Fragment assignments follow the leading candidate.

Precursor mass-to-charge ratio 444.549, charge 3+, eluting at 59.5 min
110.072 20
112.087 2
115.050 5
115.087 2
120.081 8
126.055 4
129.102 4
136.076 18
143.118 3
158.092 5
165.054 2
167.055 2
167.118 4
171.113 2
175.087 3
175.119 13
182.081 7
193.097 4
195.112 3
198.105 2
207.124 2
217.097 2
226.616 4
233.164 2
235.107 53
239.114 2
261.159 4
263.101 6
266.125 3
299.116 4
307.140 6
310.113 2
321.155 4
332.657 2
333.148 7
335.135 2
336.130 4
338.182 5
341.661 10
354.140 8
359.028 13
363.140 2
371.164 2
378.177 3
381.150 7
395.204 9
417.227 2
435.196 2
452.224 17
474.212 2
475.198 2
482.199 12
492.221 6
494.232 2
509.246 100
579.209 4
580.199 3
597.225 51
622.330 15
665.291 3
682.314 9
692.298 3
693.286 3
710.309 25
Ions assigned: y5+ at 509.246; b5+ at 597.225; b6+ at 710.309; immonium H at 110.072; immonium Y at 136.076; y4+ at 452.224; y6+ at 622.330; y1+ at 175.119; b4+ at 482.199; y3+ at 395.204; a6+ at 682.314; b3+ at 354.140; internal HQD at 381.150; y5-NH3+ at 492.221; y1-NH3+ at 158.092; internal GG at 115.050; y2+ at 338.182; y4++ at 226.616; b5++ at 299.116; y2-NH3+ at 321.155; b3-H2O+ at 336.130; b5-H2O+ at 579.209; y3-NH3+ at 378.177; b5-NH3+ at 580.199; internal LG-CO at 143.118; internal HQ at 266.125; b6-H2O+ at 692.298; b6-NH3+ at 693.286; y4-NH3+ at 435.196; internal HQDL at 494.232; internal TH at 239.114; internal LG at 171.113; immonium R-NH3 at 112.087; y3++ at 198.105; internal GGGY at 335.135
Proposed peptide: DTHQDLLGGGYR [0.99]
Backbone bonds with an ion: 9 of 11
Source protein: Uncharacterized protein (110674428, A0A6I8U5D3)
Taxon: Aedes aegypti
Stretches of unproven order: D1-H3

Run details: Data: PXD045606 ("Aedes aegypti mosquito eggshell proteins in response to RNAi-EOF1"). Sample source (organism): Aedes aegypti aegypti. The sample: material: eggshell from mature ovarian follicles; extract: 6 M guanidine hydrochloride extraction, gel band; time: 4 days after blood meal. The digestion used trypsin. The spectra were recorded on Q Exactive Plus.